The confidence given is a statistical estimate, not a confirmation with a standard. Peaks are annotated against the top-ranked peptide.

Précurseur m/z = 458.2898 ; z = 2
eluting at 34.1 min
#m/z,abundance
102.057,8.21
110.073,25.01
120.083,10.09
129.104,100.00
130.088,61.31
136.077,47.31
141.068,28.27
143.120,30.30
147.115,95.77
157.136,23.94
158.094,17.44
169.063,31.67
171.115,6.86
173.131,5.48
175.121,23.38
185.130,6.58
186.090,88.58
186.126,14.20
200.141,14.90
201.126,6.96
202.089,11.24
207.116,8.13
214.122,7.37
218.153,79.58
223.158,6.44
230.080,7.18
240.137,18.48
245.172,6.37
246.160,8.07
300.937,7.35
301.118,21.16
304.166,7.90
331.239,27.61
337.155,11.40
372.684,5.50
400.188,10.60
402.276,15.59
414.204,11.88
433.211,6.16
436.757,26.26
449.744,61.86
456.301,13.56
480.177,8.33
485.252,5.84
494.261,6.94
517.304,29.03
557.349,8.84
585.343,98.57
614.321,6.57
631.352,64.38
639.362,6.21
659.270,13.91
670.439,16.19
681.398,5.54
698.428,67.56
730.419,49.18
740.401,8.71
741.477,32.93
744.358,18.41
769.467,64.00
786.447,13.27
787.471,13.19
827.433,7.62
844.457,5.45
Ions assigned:
y1: 147.115
y2: 218.153
y3: 331.239
b4: 456.301
b5: 585.343
b6: 698.428
b7: 769.467
y1-H2O: 129.104
y1-NH3: 130.088
y2-H2O: 200.141
y2-NH3: 201.126
b6-NH3: 681.398
a5: 557.349
a7: 741.477
immonium E: 102.057
Shortlist:
- RISVELAK (firm)
Modified residues: none; Formula: C40H74N12O12; Error: +11.1 ppm; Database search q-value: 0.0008; Residues whose order the peaks leave open: R1-V4

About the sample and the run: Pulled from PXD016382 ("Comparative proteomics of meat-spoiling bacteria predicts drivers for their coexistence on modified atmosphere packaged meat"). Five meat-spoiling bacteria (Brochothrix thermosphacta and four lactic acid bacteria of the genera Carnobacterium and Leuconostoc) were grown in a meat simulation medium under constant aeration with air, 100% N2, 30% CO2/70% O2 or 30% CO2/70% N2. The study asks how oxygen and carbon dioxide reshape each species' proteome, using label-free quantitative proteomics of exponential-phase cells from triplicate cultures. Recorded for this sample: material: bacterial cells; medium: meat simulation medium; time: exponential growth phase. Peptides were generated by digestion with trypsin. Peptides were fragmented with HCD and the spectra were recorded on Q Exactive HF-X.